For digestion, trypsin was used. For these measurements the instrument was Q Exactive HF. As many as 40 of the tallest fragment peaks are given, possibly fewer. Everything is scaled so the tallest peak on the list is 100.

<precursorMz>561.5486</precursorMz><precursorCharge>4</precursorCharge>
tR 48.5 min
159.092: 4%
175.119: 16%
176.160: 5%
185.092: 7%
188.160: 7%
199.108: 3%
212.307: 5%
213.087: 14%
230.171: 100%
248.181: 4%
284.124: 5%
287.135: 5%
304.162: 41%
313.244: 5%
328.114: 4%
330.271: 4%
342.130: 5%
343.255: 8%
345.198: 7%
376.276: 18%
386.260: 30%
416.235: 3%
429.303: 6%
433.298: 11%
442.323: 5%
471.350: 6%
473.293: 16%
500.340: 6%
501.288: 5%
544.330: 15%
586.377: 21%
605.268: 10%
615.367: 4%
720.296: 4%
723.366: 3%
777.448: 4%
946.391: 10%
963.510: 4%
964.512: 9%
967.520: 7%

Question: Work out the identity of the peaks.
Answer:
- 159.09: immonium W
- 175.12: y1
- 230.17: intact tag
- 284.12: internal PDA
- 287.14: y2-NH3
- 304.16: y2
- 328.11: internal DPD
- 342.13: internal PED
- 471.35: b2
- 500.34: internal AAK[TMT6plex]
- 586.38: b3
- 605.27: y4
- 615.37: internal DAAK[TMT6plex]
- 720.30: y5
- 723.37: y10^2+
- 946.39: y7

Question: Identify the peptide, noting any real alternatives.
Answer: IK[TMT6plex]DPDAAK[TMT6plex]PEDWDER (0.99)

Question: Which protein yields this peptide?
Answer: Calreticulin (Calr, P14211), residues 208 to 222.